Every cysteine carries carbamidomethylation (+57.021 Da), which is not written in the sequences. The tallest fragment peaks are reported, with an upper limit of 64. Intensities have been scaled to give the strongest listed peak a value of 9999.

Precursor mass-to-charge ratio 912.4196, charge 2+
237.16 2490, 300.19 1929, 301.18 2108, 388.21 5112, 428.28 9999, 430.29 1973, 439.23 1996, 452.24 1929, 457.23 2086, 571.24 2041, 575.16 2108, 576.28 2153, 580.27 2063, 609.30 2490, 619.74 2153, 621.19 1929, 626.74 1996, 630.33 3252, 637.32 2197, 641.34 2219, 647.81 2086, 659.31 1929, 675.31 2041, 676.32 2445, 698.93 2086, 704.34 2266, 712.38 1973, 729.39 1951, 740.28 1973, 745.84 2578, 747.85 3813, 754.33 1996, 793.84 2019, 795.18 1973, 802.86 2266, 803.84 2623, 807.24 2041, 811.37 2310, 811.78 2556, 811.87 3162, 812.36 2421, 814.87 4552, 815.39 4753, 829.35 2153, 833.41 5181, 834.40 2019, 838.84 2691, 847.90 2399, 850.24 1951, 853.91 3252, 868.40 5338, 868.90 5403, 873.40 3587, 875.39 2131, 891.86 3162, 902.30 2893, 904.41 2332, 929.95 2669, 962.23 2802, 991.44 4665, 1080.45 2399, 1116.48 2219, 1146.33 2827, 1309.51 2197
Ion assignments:
y4: 428.28
y6: 630.33
y7: 729.39
y9: 991.44
b3: 301.18
b4: 388.21
b6: 576.28
b9: 833.41
b13: 1309.51
y7-NH3: 712.38
b5-H2O: 457.23
b9-H2O: 815.39
b9 iso1: 834.40
Candidate: SNVSSTGSIDM[+15.9949]VDSPQLA
Estimated confidence: probable
Lower-ranked matches: none
Modified residues: oxidation on M11; Molecular formula: C73H122N20O32S; Theoretical neutral mass: 1822.8255 Da; Precursor mass error: -0.5 ppm; Intensity explained: 27%; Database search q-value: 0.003; From protein: Microtubule-associated protein tau (MAPT, P10636); Position in protein: 726-743; Measured neutral mass: 1822.825 Da; Order taken from the database: S1-V3, S5-T6, G7-I9, D10-M11, P15-A18

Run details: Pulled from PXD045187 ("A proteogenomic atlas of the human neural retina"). The material is from Homo sapiens. Sample details: material: neural retina; clinical group: healthy (no visual impairment). The protease used was chymotrypsin. These spectra were measured on timsTOF Pro 2. Fragment m/z values are accurate only to about 0.5.